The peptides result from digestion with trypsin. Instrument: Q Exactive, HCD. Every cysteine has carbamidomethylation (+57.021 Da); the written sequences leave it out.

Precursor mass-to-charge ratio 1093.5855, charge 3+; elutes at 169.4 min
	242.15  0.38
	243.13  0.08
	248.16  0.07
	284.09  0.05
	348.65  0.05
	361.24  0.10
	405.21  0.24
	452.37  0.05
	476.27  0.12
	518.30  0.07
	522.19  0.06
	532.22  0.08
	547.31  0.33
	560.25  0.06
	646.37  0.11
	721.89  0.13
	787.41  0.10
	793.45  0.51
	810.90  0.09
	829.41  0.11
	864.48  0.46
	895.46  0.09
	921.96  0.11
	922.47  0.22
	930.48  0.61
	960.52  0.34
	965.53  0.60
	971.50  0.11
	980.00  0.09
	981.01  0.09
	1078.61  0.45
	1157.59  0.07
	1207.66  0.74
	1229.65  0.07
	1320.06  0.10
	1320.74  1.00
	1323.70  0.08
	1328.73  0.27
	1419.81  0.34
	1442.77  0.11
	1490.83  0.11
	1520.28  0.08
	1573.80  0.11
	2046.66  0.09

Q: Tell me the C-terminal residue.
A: That is lysine (K).

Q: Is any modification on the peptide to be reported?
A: No, none.

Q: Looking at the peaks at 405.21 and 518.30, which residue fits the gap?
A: Difference 113.09, in line with leucine or isoleucine (L/I) (residue mass 113.08).

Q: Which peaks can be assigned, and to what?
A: 242.15 b2 | 243.13 int. IE | 248.16 y2 | 361.24 y3 | 405.21 b3 | 476.27 y4 | 518.30 b4 | 547.31 y5 | 646.37 y6 | 721.89 b13++ | 787.41 b14++ | 793.45 y7 | 864.48 y8 | 921.96 b17-NH3++ | 922.47 b17-NH3++ M+1 | 930.48 b17++ | 960.52 b8 | 965.53 y9 | 971.50 b18-NH3++ | 980.00 b18++ | 1078.61 y10 | 1207.66 y11 | 1229.65 b11 | 1320.74 y12 | 1328.73 b12 | 1419.81 y13 | 1442.77 b13 | 1490.83 y14 | 1573.80 b14

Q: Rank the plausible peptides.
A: LQYLNTARPTAVNMTNAVIELTAFVADLTK, secure, 99%

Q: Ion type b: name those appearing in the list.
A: b2, b3, b4, b8, b11, b12, b13, b14, b17 and b18.

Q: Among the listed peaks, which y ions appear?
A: y2, y3, y4, y5, y6, y7, y8, y9, y10, y11, y12, y13 and y14.

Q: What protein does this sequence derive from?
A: Methylthioribose-1-phosphate isomerase (v1g237765, A7RF00), residues 82 to 111.